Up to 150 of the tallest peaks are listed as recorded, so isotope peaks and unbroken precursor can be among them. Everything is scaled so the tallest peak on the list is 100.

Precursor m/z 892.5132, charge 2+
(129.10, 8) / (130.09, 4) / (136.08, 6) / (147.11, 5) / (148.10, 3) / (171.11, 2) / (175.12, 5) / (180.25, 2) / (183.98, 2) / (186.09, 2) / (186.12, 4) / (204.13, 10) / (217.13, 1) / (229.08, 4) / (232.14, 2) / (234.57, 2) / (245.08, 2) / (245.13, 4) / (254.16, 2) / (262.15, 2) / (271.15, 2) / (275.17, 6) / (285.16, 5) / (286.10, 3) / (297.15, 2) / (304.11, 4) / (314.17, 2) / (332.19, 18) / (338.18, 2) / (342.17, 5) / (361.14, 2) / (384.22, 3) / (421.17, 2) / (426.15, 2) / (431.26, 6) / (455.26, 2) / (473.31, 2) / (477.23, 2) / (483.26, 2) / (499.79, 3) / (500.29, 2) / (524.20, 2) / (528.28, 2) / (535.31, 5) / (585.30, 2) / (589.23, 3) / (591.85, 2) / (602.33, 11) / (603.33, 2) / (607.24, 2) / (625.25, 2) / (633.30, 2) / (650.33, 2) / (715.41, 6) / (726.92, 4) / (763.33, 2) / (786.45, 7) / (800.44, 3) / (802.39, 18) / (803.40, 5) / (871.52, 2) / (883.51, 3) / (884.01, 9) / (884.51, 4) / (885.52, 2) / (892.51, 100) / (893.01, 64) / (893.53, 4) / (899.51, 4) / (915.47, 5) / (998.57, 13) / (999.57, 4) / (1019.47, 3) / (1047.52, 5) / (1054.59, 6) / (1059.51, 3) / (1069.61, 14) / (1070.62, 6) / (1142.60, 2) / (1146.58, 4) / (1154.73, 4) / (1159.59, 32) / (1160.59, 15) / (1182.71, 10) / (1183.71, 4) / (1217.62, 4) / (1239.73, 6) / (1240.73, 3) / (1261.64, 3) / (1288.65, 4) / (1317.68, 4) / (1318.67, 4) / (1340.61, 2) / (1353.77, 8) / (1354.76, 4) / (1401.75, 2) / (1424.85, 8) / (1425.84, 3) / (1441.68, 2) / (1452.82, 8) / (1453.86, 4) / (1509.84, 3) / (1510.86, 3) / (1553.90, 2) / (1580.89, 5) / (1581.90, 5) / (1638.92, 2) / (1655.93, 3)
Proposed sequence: RPATFLNVVALGNVGAGK
Match probability: 99%
Mods: none; Error: +0.8 ppm; Backbone bonds with an ion: 12 of 17
Fragment assignments: 147.11: y1; 204.13: y2; 275.17: y3; 332.19: y4; 431.26: y5; 602.33: y7; 715.41: y8; 786.45: y9; 885.52: y10; 254.16: b2; 800.44: b7; 899.51: b8; 998.57: b9; 499.79: b9^2+; 1069.61: b10; 535.31: b10^2+; 1182.71: b11; 591.85: b11^2+; 1239.73: b12; 1353.77: b13; 1452.82: b14; 726.92: b14^2+; 1509.84: b15; 1580.89: b16; 129.10: y1-H2O; 130.09: y1-NH3; 186.12: y2-H2O; 528.28: y6-NH3; 585.30: y7-NH3; 883.51: prec-H2O^2+; 884.01: prec-NH3^2+; 892.51: prec^2+; 171.11: int. VA; 186.09: int. GAG; 285.16: int. LGN; 384.22: int. NVVA; 500.29: b9^2+ isotope; 603.33: y7 isotope; 884.51: prec-NH3^2+ isotope; 893.01: prec^2+ isotope; 999.57: b9 isotope; 1070.62: b10 isotope; 1183.71: b11 isotope; 1240.73: b12 isotope; 1581.90: b16 isotope

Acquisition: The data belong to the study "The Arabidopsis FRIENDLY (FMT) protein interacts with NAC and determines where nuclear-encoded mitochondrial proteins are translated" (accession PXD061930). Source organism: Arabidopsis thaliana. Sample conditions: material: seedlings; time: 8 days growth, 6 h biotin labelling; medium: liquid medium; extract: streptavidin-purified biotinylated proteins, on-bead trypsin digest. Enzyme: trypsin. Spectra were acquired on Q Exactive Plus.